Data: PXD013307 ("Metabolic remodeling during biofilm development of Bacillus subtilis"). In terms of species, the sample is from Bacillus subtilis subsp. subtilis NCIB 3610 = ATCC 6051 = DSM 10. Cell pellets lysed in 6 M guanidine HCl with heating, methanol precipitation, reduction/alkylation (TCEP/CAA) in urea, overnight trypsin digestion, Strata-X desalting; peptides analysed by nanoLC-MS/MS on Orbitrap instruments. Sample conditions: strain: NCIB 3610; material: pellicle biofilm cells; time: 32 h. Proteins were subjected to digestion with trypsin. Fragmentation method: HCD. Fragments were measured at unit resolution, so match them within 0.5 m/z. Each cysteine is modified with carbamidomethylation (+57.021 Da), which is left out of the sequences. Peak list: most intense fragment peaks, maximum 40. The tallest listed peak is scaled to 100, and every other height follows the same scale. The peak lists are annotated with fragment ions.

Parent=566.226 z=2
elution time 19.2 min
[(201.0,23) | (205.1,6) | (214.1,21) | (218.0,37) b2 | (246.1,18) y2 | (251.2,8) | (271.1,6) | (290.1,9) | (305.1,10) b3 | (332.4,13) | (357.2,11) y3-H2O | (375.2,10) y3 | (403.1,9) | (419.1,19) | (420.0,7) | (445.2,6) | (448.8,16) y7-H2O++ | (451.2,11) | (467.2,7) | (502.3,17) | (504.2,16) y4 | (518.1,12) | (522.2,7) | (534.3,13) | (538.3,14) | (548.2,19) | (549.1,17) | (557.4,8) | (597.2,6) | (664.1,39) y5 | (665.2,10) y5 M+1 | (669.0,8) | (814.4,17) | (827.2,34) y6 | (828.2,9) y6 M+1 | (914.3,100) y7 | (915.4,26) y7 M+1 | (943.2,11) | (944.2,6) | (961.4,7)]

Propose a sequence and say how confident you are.
GCSYCEEVK
Confidence: very high
Not ruled out: none found

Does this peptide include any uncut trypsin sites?
No, none.